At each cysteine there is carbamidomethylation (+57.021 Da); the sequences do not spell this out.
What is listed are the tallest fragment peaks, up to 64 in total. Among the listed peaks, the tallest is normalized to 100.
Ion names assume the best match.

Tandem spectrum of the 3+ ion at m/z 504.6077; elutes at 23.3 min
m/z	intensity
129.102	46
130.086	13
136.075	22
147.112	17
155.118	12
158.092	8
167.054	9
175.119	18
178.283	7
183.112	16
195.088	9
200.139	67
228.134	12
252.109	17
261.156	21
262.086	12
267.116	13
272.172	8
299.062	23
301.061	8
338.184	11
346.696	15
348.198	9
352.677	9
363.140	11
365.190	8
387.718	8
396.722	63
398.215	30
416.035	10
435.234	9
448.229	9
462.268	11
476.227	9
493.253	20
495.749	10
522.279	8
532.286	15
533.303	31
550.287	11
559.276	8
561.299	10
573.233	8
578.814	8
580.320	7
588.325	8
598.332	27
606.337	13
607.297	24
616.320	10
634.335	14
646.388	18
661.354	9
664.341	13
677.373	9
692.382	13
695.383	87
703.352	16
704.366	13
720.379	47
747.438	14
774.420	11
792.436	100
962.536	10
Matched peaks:
- y1-H2O, 129.102
- y1-NH3, 130.086
- y1, 147.112
- internal GH, 195.088
- a2, 200.139
- b2, 228.134
- internal HN, 252.109
- y2, 261.156
- b3-H2O, 338.184
- y6^2, 348.198
- y7-H2O^2, 387.718
- y7^2, 396.722
- y3, 398.215
- internal PSIH, 435.234
- internal PPSIH, 532.286
- y11^2, 578.814
- y5-H2O, 580.320
- y5, 598.332
- b6, 607.297
- y12-NH3^2, 634.335
- y6-H2O, 677.373
- a7, 692.382
- y6, 695.383
- b7-NH3, 703.352
- b7, 720.379
- y7-H2O, 774.420
- y7, 792.436
- y9, 962.536
Top candidate: NLQGHGLPPSIHNK
Certainty: very high, 98%
Modified residues: none; Formula: C66H106N22O19; Calculated monoisotopic mass: 1510.8005 Da; Explained intensity: 62%; Backbone bonds with an ion: 10 of 13; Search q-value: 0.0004

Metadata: Conditions of this sample: organism: Meandrina meandrites; material: coral nubbin (tissue with skeleton). Digestion: trypsin. Data were collected on Orbitrap Fusion Lumos.